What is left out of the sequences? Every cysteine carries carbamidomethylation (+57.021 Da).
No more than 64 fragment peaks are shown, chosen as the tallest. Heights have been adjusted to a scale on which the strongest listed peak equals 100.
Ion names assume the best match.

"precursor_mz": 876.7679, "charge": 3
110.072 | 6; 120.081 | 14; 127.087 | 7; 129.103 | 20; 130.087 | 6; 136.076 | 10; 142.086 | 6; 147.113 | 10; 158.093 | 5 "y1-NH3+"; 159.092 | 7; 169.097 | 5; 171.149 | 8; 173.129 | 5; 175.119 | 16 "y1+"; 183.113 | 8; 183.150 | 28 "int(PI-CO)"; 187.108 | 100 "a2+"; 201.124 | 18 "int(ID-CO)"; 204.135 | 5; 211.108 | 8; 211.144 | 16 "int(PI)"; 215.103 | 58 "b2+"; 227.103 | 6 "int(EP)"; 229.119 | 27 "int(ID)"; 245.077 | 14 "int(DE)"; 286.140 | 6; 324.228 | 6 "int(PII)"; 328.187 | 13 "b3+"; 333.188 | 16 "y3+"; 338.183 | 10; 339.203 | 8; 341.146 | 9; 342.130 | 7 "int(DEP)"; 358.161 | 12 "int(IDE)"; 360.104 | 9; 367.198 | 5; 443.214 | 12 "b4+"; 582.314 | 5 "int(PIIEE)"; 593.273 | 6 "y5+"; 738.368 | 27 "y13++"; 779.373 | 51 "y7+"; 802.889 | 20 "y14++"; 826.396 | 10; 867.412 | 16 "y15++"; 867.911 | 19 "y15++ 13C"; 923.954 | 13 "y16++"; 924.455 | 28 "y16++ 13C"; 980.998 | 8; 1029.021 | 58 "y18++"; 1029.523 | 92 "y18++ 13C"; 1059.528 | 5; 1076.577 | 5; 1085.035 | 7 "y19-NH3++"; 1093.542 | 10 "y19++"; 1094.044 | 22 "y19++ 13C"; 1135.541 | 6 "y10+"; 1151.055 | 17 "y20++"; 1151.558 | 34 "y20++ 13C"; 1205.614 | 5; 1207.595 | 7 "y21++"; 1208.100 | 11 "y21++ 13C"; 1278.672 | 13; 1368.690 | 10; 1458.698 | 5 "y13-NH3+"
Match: DVIDEPIIEEPSRLQDSVMEASR (99%)
Modified residues: none; Calculated mass: 2627.2749 Da; Share of listed intensity explained: 78%; Bonds covered: 13 of 22; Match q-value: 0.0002; Protein: Double-strand-break repair protein rad21 homolog (Rad21, Q61550); Protein positions: 442-464; Observed mass: 2627.282 Da; Stretches of unproven order: D1-V2, P6-I7, P11-R13, L14-D16, S17-V18, M19-E20, A21-S22

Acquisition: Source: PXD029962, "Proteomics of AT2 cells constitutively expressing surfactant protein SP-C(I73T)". The sample originates from Mus musculus. Conditions of this sample: strain: C57BL/6J; material: isolated lung alveolar type 2 cells; genotype: wild type (WT/CreERT). Protein cleavage by trypsin. MS2 spectra: HCD, acquired on Q Exactive HF.